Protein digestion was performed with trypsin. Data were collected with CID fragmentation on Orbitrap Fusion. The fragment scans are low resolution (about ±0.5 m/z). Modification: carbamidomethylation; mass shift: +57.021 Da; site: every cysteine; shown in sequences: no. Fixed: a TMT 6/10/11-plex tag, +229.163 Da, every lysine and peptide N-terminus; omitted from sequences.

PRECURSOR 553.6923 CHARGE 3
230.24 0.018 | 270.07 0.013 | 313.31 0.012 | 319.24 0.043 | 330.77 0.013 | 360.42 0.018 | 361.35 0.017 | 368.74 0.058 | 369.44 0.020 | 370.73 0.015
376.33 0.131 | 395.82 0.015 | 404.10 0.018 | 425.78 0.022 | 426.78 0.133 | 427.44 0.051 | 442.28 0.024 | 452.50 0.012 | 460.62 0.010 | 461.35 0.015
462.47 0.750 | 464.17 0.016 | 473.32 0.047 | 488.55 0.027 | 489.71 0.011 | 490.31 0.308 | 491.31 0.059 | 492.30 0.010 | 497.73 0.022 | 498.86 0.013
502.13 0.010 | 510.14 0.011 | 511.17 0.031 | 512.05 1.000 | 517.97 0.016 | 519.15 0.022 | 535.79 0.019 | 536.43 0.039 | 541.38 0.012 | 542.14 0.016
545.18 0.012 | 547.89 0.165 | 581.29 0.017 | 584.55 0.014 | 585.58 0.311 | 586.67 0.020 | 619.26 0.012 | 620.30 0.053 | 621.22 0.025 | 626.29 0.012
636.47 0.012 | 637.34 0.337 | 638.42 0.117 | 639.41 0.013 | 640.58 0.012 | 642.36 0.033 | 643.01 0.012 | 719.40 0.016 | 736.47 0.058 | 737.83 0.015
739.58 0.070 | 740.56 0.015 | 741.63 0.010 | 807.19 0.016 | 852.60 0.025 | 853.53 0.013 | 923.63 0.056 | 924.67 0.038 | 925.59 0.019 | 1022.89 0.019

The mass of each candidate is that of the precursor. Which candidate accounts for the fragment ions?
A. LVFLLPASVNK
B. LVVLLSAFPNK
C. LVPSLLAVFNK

Chosen: C (LVPSLLAVFNK). Tally of matched b and y ions: 4 for A, 5 for B and 15 for C.

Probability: 0.99
Peak identities:
319.24: y3^2
368.74: y4^2
376.33: y1
426.78: b6^2
442.28: b2
462.47: b7^2
473.32: y2-17
490.31: y2
491.31: y2 M+1
512.05: b8^2
547.89: parent-18^3
585.58: b9^2
620.30: y3-17
621.22: y3-17 M+1
637.34: y3
638.42: y3 M+1
642.36: b10^2
736.47: y4
739.58: b5
740.56: b5 M+1
852.60: b6
853.53: b6 M+1
923.63: b7
924.67: b7 M+1